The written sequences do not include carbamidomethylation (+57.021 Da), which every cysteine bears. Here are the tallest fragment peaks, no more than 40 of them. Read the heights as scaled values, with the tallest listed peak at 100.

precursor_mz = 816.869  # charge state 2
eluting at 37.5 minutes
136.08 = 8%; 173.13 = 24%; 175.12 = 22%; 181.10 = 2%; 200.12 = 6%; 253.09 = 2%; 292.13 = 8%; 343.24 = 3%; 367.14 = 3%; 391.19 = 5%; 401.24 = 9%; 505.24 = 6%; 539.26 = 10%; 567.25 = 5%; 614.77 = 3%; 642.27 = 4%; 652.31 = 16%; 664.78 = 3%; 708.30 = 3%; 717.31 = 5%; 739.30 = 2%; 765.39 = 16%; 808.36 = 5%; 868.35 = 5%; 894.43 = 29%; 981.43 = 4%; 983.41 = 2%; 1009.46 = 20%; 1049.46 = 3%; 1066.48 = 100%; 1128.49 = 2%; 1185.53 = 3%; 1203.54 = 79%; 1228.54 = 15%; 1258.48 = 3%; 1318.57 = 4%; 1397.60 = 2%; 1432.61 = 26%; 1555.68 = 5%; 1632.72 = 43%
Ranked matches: {"SINDHGDEIFNTDR": 0.99}
PTMs: none; Molecular formula: C67H101N21O27; Share of listed intensity explained: 85%; Cleavages seen: 11 of 13; Observed mass: 1631.723 Da; Order not fixed by the main ion series: S1-I2, T12-D13
Peak labels: {"a2": 173.13, "y1": 175.12, "internal DH": 253.09, "internal NDH": 367.14, "y3": 391.19, "y4": 505.24, "a5": 539.26, "b5": 567.25, "y5": 652.31, "y12-NH3^2": 708.30, "b7": 739.30, "y6": 765.39, "precursor-NH3^2": 808.36, "b8": 868.35, "y7": 894.43, "b9": 981.43, "y8": 1009.46, "y9-NH3": 1049.46, "y9": 1066.48, "b10": 1128.49, "y10-H2O": 1185.53, "y10": 1203.54, "y11": 1318.57, "y12": 1432.61, "precursor": 1632.72}

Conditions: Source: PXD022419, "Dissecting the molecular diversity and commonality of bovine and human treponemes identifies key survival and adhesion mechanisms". The sample: organism: Treponema phagedenis; material: cell pellet. Digestion: trypsin. Spectrometer: Q Exactive.